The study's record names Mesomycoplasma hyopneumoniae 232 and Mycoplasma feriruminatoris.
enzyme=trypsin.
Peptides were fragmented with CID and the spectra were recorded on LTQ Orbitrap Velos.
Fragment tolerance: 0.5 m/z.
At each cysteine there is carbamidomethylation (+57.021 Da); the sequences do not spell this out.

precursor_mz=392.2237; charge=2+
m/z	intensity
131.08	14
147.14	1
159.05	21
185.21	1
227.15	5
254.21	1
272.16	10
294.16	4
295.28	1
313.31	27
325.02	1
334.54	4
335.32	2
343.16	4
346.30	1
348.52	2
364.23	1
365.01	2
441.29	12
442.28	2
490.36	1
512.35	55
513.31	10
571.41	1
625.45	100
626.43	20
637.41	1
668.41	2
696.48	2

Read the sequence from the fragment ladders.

The precursor's neutral mass is 782.433 Da, given m/z 392.2237 and charge 2+.

From the C-terminus, the y series, with water plus one proton (19.018) as its origin:
y1 147.14: +128.12 = K/Q
y2 294.16: +147.02 = F
y3 441.29: +147.13 = F
y4 512.35: +71.06 = A
y5 625.45: +113.10 = L/I
y6 696.48: +71.03 = A
Delta (MH+ - last y): 86.96 = S

The b ions, taken from the N-terminus, build up from a proton (1.007):
b2 159.05: +158.04 = a gap that could be A + S, or G + T
b3 272.16: +113.11 = L/I
b4 343.16: +71.00 = A
b5 490.36: +147.20 = F
b6 637.41: +147.05 = F
Gap between the last b ion and the whole peptide (MH+, less water): 128.02 = K/Q

Assigned peptide SAIAFFK, theoretical mass 782.433 Da. Note that the steps do not separate L from I or K from Q.

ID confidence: 99%
Annotated peaks: y1 +K = 147.14 | y2 +F = 294.16 | y3 +F = 441.29 | y4 +A = 512.35 | y5 +I = 625.45 | y5²⁺ = 313.31 | y6 +A = 696.48 | b2 +SA = 159.05 | b3 +I = 272.16 | b4 +A = 343.16 | b5 +F = 490.36 | b6 +F = 637.41 | a2 = 131.08 | y3 13C = 442.28 | y4 13C = 513.31 | y5 13C = 626.43